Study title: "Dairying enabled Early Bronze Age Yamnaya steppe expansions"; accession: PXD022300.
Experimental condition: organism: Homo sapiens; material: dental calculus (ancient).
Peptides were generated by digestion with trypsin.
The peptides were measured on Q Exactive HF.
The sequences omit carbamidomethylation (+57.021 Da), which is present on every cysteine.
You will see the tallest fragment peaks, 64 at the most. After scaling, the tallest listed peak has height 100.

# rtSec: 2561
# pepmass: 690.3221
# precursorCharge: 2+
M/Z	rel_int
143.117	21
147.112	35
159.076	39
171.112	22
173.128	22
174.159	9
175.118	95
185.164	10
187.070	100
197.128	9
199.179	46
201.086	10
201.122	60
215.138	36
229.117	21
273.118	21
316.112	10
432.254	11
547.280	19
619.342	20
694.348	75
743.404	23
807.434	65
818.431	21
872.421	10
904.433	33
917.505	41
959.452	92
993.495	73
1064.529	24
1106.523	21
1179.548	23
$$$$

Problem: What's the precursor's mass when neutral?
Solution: First m/z − 1.00728, then × 2: 1378.630 Da.

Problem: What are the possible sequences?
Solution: GEEAGELFDASVR
Match confidence: 0.90
Close rivals: none

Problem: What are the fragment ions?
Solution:
* 159.076 = a2+
* 175.118 = y1+
* 187.070 = b2+
* 201.086 = internal EA
* 316.112 = b3+
* 432.254 = y4+
* 547.280 = y5+
* 694.348 = y6+
* 807.434 = y7+
* 993.495 = y9+
* 1064.529 = y10+

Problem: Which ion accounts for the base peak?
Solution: Identity of m/z 187.070: b2+ - the first 2 residues (GE), charge 1+.